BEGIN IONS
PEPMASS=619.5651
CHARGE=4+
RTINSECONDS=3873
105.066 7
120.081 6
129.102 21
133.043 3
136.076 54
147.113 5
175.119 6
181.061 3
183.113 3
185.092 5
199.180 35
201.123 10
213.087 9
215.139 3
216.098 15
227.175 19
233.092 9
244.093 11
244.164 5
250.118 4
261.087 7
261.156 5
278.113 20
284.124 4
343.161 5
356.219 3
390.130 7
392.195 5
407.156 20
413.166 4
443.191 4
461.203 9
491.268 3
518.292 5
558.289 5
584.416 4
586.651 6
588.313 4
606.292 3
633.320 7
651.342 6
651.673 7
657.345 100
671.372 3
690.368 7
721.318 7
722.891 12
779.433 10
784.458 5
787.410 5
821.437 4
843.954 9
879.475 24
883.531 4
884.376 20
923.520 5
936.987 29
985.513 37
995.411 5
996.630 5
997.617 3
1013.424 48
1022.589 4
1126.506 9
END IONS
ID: YNEVPDAELPRTESLKDTIER
Conf.: near certain, 99%
Modifications: none
Elemental formula: C106H171N29O39
Precursor error: +1.0 ppm
Intensity explained: 59%
Backbone bonds with an ion: 11 of 20
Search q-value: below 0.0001
Precursor neutral mass: 2474.231 Da
Order not shown by the fragments: Y1-N2, P10-K16, T18-E20
Fragment ions: 657.345 y17³⁺; 136.076 immonium Y; 985.513 y17²⁺; 936.987 y16²⁺; 879.475 y15²⁺; 278.113 b2; 407.156 b3; 216.098 int NE-CO; 722.891 y12²⁺; 244.093 int NE; 201.123 int SL; 779.433 y13²⁺; 213.087 int PD; 843.954 y14²⁺; 690.368 y18³⁺; 261.087 b2-NH3; 633.320 y5; 390.130 b3-NH3; 586.651 y15³⁺; 175.119 y1; 518.292 y4; 343.161 int NEV; 185.092 int PD-CO; 284.124 int PDA; 413.166 int PDAE; 250.118 a2; 183.113 int SL-H2O; 215.139 int TI
Likely co-fragmented peptide: LLEYDDVMNK (2+, m/z 620.30): 147.113 y1; 227.175 b2; 261.156 y2; 356.219 b3; 392.195 y3; 491.268 y4; 606.292 y5; 721.318 y6; 884.376 y7; 1013.424 y8; 1126.506 y9

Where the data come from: The digesting enzyme was trypsin. Note that the data were acquired on Orbitrap Exploris 480 with HCD fragmentation.